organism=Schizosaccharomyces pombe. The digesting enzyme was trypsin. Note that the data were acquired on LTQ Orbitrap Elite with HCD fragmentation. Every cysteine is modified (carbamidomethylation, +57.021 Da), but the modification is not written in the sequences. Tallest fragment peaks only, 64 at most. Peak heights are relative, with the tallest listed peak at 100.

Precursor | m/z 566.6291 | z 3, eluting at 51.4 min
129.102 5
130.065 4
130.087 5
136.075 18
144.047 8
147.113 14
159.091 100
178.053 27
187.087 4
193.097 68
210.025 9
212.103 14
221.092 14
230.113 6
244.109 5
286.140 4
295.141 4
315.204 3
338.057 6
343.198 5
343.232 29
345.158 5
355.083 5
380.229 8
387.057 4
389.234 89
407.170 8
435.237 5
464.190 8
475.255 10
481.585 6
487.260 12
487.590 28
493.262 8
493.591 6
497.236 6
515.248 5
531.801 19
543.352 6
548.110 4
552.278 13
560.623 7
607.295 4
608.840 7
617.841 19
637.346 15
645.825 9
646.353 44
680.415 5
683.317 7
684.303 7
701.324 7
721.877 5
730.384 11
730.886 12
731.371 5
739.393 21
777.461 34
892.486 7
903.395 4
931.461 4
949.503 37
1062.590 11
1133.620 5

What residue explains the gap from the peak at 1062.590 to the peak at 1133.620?
A difference of 71.030 is observed; it matches alanine (A), residue mass 71.037.

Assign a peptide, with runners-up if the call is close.
  GYWGTALGDPHTVPVK: 99%

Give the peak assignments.
imm(W) at 159.091; y7²⁺ at 389.234; a2 at 193.097; y13²⁺ at 646.353; y9 at 949.503; y7 at 777.461; y3 at 343.232; y14²⁺ at 739.393; y10²⁺ at 531.801; y12²⁺ at 617.841; imm(Y) at 136.075; y13-H2O²⁺ at 637.346; int. GTA-H2O at 212.103; b2 at 221.092; y1 at 147.113; y14-NH3²⁺ at 730.886; y14-H2O²⁺ at 730.384; y10 at 1062.590; y9²⁺ at 475.255; y7-H2O²⁺ at 380.229; y14³⁺ at 493.262; b3 at 407.170; b4 at 464.190; y8 at 892.486; precursor-H2O³⁺ at 560.623; y12-H2O²⁺ at 608.840; int. GTA at 230.113; y5 at 543.352; y1-H2O at 129.102; int. WG at 244.109; y11 at 1133.620; int. WGT at 345.158; y1-NH3 at 130.087; int. GTAL at 343.198; int. PHTV at 435.237; y6 at 680.415; int. LGD at 286.140; b9-H2O at 903.395